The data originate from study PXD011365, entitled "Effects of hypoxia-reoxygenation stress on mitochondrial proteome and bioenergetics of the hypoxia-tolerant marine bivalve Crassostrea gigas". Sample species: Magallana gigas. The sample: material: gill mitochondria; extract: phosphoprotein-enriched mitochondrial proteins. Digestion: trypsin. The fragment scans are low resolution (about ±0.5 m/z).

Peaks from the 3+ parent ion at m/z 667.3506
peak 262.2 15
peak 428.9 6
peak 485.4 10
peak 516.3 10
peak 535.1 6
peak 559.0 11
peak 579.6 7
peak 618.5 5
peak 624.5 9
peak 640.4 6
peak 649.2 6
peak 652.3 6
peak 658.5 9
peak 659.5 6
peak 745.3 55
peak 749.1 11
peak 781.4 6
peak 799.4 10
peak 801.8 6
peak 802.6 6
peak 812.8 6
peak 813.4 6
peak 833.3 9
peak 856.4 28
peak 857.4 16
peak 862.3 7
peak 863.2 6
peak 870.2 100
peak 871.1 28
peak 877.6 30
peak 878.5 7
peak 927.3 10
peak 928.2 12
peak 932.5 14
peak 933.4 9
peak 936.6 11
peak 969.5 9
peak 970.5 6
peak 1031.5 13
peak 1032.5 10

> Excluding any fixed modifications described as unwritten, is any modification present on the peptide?
Nope.

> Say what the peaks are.
y2 at 262.2; y5 at 652.3; y6 at 799.4; y7 at 856.4; y7^2+ at 428.9; y8 at 969.5; y8^2+ at 485.4; y9^2+ at 535.1; y13^2+ at 749.1; y14^2+ at 813.4; y15^2+ at 877.6; b7 at 833.3; b8 at 932.5; b9 at 1031.5; b9^2+ at 516.3; b15^2+ at 870.2; y6-H2O at 781.4; y16^2+ or b16^2+ at 927.3; y7 isotope at 857.4; b8 isotope at 933.4; y8 isotope at 970.5; b9 isotope at 1032.5

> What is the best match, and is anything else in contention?
FVEKDDVVVIGFFKDDK
ID confidence: 99%

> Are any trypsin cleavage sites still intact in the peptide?
The sequence shows 2: after K4 and K14.

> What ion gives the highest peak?
It is b15^2+ at m/z 870.2: the first 15 residues (FVEKDDVVVIGFFKD), charge 2+.

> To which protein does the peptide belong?
Protein disulfide-isomerase (CGI_10026048, K1Q6X5), residues 144 to 160 (other genes whose proteins hold it: 5).

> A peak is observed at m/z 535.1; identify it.
That's y9^2+ at m/z 535.1, in other words the last 9 residues (VIGFFKDDK), charge 2+.